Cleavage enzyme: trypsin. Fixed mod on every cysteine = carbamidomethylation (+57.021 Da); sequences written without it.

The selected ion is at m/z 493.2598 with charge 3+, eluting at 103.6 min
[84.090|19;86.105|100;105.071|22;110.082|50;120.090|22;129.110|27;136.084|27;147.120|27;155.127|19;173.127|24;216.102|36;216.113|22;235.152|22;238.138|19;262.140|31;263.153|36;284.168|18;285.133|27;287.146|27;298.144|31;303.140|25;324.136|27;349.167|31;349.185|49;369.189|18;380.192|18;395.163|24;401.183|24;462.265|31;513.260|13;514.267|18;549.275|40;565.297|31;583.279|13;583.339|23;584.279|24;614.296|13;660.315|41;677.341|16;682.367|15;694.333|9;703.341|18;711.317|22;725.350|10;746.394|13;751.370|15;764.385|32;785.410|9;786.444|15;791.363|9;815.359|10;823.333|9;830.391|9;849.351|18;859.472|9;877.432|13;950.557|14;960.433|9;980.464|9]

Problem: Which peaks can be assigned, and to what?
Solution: y2 +DK 262.140, y3 +S 349.167, y4 +L 462.265, y6 +QS 677.341, y7 +S 764.385, b2 +SQ 216.102, b4 +AN 401.183, b5 +L 514.267, y6-NH3 660.315, y8-H2O 859.472, b6-H2O 583.279, b6-NH3 584.279

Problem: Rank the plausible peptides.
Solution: SQANLSISQSLSDK (confidence 99%)

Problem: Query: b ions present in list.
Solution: b2, b4 and b5.

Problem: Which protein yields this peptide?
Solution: Membrane protein (AA977_01230, A0A1A9HD19, Helicobacter pylori), residues 297 to 310; number of other genes with the same peptide: 15.

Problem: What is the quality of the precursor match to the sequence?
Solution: The m/z should be 493.2546 in theory, so the error is +10.5 ppm.